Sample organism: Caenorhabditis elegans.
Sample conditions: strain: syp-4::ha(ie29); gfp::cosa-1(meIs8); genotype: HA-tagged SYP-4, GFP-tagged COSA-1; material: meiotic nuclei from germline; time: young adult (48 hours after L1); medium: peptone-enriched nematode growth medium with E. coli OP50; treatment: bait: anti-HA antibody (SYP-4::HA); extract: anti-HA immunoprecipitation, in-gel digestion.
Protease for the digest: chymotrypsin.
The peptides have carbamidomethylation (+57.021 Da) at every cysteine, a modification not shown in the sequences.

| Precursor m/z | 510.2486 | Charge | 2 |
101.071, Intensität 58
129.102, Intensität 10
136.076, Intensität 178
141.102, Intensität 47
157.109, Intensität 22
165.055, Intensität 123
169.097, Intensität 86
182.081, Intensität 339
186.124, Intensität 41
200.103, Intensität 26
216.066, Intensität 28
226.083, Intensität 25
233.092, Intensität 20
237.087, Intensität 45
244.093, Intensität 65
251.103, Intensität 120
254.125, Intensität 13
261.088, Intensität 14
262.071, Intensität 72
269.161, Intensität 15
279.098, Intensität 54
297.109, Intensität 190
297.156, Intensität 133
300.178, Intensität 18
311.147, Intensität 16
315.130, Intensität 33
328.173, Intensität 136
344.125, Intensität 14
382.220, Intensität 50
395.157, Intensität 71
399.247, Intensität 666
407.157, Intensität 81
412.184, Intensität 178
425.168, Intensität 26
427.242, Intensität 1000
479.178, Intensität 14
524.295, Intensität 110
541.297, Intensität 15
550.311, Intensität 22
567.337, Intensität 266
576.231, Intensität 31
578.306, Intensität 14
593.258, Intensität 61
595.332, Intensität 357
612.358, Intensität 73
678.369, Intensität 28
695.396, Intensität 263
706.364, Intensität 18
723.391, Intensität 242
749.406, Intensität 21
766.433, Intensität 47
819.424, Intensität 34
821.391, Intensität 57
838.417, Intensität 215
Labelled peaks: 182.081 y1, 297.109 y2, 425.168 y3, 593.258 y5, 328.173 b3, 427.242 b4, 524.295 b5, 595.332 b6, 723.391 b7, 838.417 b8, 279.098 y2-18, 407.157 y3-18, 479.178 y4-17, 576.231 y5-17, 254.125 b2-17, 311.147 b3-17, 578.306 b6-17, 706.364 b7-17, 821.391 b8-17, 300.178 a3, 399.247 a4, 567.337 a6, 695.396 a7, 141.102 internal PA-28, 169.097 internal PA, 200.103 internal AQ, 244.093 internal QD, 297.156 internal PAQ, 315.130 internal AQD, 412.184 internal PAQD, 101.071 imm. Q, 136.076 imm. Y
Hits:
1) RNGVPAQDY, 0.99
Molecular formula: C43H66N14O15; Mass error: -0.5 ppm; Share of listed intensity explained: 85%; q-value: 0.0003; Source protein: Protein disulfide-isomerase (pdi-3, G5ED07); Organism: Caenorhabditis elegans; Neutral mass: 1018.483 Da; Order taken from the database: R1-G3